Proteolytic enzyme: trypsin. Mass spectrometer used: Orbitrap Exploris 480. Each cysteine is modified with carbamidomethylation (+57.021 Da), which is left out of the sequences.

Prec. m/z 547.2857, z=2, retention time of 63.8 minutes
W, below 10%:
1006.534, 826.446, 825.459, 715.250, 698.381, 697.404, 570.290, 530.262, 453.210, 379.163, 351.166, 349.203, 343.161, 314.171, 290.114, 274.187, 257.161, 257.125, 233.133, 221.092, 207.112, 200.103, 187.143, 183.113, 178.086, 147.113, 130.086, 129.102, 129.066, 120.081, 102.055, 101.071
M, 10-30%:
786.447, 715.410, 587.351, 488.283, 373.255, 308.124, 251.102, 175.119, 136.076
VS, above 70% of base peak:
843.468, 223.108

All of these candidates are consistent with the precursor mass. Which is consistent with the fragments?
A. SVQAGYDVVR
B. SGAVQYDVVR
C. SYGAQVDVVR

Which one? C, SYGAQVDVVR. Per candidate, the matched b and y ions number 5 for A, 5 for B and 12 for C.

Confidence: 0.99
Fragment assignments:
- y1, 175.119
- y2, 274.187
- y3, 373.255
- y4, 488.283
- y5, 587.351
- y6, 715.410
- y7, 786.447
- y8, 843.468
- y9, 1006.534
- b2, 251.102
- b3, 308.124
- b4, 379.163
- y2-NH3, 257.161
- y6-H2O, 697.404
- y6-NH3, 698.381
- y6-H2O++, 349.203
- y8-H2O, 825.459
- y8-NH3, 826.446
- b3-H2O, 290.114
- a2, 223.108
- a4, 351.166
- int(GA), 129.066
- int(AQ), 200.103
- int(YG), 221.092
- int(GAQ), 257.125
- int(VDV), 314.171
- int(QVD), 343.161
- immonium Q, 101.071
- immonium Y, 136.076